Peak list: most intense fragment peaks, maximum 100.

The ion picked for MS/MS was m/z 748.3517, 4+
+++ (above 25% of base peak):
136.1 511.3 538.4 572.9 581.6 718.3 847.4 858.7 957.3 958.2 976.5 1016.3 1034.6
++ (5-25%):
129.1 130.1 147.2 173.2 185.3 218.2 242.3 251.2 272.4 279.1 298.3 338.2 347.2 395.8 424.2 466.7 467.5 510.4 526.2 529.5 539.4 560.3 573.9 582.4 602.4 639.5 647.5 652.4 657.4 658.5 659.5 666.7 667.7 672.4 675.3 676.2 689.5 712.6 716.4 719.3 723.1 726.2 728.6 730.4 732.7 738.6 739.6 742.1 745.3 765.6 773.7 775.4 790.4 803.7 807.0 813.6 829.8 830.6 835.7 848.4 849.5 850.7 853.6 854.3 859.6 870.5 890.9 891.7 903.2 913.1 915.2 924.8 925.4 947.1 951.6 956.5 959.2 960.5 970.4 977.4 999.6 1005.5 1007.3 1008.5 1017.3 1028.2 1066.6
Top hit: RHCM[+15.9949]MN[+0.9840]GLDSIGLTLQHDDAIAAYEAK
Assignment confidence: 0.65
Could also be: RHCMM[+15.9949]N[+0.9840]GLDSIGLTLQHDDAIAAYEAK (0.20); another sequence or form (0.15)
Neutral mass: 2989.378 Da
Annotated peaks (first sequence): y16++ 858.7, imm(Y) 136.1, b9++ 538.4, y19++ 1016.3, b7 847.4, y16+++ 572.9, y14++ 773.7, y1 147.2, y9 951.6, a1 or y1-H2O 129.1, y17++ 915.2, b5 675.3, b7 isotope 848.4, y10 1066.6, b6 790.4, y3 347.2, y13++ 723.1, y7 765.6, y2 218.2, y6 652.4, y4 510.4

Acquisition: Proteins were proteolysed with trypsin. Measured on Orbitrap Fusion (HCD). Fragments were measured at unit resolution, so match them within 0.5 m/z.